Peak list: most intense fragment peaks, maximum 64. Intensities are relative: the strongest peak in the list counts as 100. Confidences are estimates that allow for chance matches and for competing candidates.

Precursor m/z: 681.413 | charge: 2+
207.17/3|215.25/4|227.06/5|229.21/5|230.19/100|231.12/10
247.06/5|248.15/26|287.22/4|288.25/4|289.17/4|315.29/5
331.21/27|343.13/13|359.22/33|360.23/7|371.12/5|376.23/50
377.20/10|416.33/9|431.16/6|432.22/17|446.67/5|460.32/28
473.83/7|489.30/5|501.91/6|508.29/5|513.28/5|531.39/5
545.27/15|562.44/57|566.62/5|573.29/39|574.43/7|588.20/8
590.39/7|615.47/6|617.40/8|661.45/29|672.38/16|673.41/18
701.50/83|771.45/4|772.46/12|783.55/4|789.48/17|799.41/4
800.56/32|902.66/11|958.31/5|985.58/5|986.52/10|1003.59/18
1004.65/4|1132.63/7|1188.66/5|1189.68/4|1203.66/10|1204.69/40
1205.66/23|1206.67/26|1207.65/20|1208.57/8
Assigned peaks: [(331.21, "a1"), (359.22, "b1"), (360.23, "b1+i"), (376.23, "y1"), (377.20, "y1+i"), (432.22, "a2"), (460.32, "b2"), (545.27, "a3 or y2-NH3"), (562.44, "y2"), (573.29, "b3"), (574.43, "b3+i"), (661.45, "y3"), (672.38, "precursor-H2O^2"), (701.50, "b4"), (771.45, "y4-H2O"), (772.46, "y4-NH3 or a5"), (783.55, "b5-NH3"), (789.48, "y4"), (800.56, "b5"), (902.66, "y5"), (985.58, "y6-H2O"), (986.52, "b6"), (1003.59, "y6"), (1004.65, "y6+i")]
Top candidate: (tmt)-ETLQVWK(tmt)
Assignment confidence: confident, 99%
Elemental formula: C58[13C]8H106N12[15N]2O16; Calculated monoisotopic mass: 1360.8120 Da; Matched intensity: 54%; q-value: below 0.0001; Protein match: N-acylglucosamine 2-epimerase (Renbp, P82343); Position in protein: 6-12; Measured neutral mass: 1360.811 Da

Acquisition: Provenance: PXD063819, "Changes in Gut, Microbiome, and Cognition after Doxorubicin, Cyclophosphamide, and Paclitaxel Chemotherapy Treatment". Sample species: Mus musculus. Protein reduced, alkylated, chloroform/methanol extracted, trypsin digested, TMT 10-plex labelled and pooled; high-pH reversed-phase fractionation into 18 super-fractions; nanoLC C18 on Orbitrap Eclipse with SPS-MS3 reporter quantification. Proteolysis was carried out with trypsin. Source instrument: Orbitrap Eclipse. Fragment tolerance: 0.5 m/z.